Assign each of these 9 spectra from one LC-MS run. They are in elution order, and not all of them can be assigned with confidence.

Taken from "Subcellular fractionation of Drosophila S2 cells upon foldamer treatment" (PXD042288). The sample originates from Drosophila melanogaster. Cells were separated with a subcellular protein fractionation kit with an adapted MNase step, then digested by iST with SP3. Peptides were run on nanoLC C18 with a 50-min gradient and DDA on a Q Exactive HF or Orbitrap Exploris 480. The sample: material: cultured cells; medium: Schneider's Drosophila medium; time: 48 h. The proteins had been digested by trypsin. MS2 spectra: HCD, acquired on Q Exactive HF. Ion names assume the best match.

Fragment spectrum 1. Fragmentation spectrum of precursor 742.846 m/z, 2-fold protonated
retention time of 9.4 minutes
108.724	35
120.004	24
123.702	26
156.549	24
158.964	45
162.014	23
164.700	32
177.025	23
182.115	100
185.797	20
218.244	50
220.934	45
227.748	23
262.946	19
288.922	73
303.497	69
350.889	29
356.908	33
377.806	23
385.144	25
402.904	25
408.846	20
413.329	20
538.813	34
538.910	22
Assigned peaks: nothing assigned
Candidate: no confident match

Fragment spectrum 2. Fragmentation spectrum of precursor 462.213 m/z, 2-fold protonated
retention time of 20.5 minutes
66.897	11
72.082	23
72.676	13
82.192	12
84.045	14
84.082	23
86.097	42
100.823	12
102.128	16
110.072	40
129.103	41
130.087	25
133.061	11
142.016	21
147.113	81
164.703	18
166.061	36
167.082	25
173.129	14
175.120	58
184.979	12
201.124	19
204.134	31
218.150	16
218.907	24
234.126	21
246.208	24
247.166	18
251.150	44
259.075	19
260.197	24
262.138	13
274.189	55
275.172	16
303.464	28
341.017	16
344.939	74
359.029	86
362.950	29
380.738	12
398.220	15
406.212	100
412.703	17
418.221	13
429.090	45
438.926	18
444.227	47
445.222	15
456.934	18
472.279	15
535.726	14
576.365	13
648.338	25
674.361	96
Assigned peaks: nothing assigned
Candidate: no reliable match

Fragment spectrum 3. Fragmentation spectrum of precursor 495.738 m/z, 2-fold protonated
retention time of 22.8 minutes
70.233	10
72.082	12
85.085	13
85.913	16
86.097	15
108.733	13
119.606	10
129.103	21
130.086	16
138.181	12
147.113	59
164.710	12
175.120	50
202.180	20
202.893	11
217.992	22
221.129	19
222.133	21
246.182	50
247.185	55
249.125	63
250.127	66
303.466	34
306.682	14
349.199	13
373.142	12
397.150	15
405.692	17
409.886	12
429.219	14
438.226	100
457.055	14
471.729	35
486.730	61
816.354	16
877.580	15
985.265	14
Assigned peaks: nothing assigned
Candidate: no reliable match

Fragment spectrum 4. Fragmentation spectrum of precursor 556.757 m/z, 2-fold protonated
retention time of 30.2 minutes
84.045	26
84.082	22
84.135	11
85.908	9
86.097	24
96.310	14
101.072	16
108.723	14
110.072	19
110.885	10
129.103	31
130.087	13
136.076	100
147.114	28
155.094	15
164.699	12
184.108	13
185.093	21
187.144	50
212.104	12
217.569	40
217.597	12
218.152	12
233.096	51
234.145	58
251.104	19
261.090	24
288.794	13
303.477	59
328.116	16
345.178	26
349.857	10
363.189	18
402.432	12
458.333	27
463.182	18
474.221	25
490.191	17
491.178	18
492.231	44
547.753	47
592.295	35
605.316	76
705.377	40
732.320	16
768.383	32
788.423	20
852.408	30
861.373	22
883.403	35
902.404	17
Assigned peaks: nothing assigned
Candidate: unidentified

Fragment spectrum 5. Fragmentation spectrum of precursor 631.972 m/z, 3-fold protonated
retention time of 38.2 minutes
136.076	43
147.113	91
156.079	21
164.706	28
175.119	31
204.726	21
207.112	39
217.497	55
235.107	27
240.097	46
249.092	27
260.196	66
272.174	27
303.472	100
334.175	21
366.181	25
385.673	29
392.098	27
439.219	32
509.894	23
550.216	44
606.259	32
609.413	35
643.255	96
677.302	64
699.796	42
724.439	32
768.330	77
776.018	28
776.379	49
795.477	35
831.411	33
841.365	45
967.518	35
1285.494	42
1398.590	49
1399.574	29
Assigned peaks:
147.11  y1
609.41  y5
724.44  y6
1285.49  b10
768.33  b12(2+)
366.18  int DHI
136.08  imm(Y)
Candidate: YWADDEVQYDHILVK (50%)

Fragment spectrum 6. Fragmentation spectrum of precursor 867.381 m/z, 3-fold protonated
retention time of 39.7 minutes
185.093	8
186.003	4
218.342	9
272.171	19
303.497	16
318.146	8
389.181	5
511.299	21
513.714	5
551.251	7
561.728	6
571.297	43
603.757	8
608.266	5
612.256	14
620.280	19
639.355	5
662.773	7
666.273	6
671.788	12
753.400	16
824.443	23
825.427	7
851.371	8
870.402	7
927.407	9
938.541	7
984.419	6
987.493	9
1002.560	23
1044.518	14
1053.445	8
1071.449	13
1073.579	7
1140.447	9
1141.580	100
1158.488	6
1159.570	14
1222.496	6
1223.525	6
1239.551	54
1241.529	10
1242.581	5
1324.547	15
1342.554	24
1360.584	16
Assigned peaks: nothing assigned
Candidate: not identified

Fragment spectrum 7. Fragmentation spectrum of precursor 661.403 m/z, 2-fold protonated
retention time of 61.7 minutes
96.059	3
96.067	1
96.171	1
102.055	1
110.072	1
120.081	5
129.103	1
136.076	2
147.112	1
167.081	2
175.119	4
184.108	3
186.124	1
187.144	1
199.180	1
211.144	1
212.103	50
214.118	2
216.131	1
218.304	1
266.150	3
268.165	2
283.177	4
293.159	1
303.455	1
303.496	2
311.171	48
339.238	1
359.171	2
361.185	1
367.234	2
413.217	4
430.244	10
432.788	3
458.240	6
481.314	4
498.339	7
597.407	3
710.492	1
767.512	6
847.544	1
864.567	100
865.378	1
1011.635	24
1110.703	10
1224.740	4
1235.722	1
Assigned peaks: nothing assigned
Candidate: no confident match

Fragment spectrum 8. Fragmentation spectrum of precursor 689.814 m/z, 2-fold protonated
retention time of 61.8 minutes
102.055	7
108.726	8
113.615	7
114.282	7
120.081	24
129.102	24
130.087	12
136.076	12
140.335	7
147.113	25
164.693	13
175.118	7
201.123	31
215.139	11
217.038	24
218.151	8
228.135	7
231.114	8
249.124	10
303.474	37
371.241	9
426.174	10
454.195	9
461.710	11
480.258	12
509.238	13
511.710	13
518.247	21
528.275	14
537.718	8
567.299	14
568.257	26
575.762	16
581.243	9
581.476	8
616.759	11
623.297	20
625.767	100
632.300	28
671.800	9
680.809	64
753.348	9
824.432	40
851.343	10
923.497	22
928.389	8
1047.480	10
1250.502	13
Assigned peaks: nothing assigned
Candidate: no reliable match

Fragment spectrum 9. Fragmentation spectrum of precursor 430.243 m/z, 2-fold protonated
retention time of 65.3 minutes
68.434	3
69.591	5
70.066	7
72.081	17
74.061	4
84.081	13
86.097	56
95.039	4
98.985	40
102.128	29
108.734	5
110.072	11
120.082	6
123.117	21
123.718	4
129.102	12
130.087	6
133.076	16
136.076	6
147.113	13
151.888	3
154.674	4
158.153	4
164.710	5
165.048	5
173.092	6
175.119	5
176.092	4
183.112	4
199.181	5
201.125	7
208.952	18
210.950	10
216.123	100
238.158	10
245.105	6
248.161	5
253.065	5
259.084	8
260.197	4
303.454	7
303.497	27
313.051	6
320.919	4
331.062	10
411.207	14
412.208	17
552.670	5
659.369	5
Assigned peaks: nothing assigned
Candidate: no confident match